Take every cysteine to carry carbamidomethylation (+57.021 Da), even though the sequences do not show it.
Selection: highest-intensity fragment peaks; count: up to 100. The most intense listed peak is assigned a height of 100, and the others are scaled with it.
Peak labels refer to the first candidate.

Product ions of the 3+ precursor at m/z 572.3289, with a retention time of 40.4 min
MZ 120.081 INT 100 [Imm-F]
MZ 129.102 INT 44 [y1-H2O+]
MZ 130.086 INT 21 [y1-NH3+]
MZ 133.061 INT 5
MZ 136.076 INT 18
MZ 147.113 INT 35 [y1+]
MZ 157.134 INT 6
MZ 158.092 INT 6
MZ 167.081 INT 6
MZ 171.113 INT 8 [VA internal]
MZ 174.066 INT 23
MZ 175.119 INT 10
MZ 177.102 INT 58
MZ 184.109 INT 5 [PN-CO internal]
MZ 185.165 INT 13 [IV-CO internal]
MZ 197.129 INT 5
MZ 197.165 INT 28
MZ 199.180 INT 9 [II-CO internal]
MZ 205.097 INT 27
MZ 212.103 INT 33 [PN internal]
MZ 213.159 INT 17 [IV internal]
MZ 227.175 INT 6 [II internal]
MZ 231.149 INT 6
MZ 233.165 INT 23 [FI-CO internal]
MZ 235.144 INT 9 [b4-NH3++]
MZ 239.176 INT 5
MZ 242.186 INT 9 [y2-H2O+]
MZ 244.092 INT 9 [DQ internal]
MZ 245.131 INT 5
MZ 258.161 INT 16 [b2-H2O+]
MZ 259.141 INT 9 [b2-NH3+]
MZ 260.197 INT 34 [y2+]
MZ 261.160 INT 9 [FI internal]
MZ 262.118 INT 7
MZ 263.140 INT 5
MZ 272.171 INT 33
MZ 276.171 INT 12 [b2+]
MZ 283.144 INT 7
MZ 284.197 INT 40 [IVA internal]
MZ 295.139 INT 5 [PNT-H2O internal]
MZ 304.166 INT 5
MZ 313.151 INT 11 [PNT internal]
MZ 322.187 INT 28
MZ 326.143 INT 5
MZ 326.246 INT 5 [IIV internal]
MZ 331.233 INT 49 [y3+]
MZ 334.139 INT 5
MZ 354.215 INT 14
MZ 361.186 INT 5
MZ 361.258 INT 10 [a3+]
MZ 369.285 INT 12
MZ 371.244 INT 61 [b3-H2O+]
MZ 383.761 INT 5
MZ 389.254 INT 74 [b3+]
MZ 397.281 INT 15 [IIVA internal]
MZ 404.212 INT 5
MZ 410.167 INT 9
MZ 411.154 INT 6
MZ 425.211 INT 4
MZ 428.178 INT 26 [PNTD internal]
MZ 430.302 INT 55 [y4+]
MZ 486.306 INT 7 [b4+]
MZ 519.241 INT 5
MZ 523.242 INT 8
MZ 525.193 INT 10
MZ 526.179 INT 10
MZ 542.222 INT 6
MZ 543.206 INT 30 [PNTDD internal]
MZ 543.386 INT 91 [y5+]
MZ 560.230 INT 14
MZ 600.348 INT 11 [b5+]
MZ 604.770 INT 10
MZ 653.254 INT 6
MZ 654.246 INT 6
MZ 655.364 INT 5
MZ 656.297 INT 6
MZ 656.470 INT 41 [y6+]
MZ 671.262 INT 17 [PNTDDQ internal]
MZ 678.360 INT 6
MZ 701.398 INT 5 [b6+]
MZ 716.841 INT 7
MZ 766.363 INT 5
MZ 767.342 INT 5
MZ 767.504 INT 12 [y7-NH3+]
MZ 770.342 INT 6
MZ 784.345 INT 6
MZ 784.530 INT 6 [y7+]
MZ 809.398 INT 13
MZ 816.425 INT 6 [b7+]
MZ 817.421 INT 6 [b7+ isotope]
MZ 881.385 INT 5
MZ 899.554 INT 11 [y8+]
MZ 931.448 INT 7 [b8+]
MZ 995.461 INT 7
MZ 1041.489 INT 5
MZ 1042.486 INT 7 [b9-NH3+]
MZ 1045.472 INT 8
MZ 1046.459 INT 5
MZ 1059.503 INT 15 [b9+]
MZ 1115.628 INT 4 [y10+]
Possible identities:
- KFIPNTDDQIIVALK	near certain, 99%
Mods: none
Elemental formula: C79H131N19O23
Error: -1.0 ppm
Taxon: Homo sapiens
Measured neutral mass: 1713.965 Da

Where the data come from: Taxonomy: Homo sapiens. Fragmentation method: HCD.